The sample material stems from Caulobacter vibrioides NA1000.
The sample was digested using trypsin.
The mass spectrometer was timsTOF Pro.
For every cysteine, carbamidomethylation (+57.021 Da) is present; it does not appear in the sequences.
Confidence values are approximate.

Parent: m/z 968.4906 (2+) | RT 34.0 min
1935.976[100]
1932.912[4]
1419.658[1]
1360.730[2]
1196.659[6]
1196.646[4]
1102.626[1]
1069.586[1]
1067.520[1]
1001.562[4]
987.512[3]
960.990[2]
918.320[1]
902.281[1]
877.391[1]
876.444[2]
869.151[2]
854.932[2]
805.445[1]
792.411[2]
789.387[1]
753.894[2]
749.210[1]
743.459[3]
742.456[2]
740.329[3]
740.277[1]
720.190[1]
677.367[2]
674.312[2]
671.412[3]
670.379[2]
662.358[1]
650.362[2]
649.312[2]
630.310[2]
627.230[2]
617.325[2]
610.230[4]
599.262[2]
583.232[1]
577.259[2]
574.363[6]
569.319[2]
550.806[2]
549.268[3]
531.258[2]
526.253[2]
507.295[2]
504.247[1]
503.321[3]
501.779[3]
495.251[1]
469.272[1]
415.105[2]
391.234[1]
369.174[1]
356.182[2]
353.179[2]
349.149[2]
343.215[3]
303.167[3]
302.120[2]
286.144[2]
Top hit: IDGQYYPIEDAPALDKK (confidence 0.90)
Matched intensity: 55%; Backbone bonds with an ion: 7 of 16; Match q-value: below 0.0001; Order not shown by the fragments: I1-G3, Q4-Y5, P7-D10, L14-K17
Marked peaks: b3 = 286.14, y4 = 503.32, a5 = 549.27, y5 = 574.36, b5 = 577.26, y6 = 671.41, b6 = 740.33, y7 = 742.46, y11 = 1196.66, p = 1935.98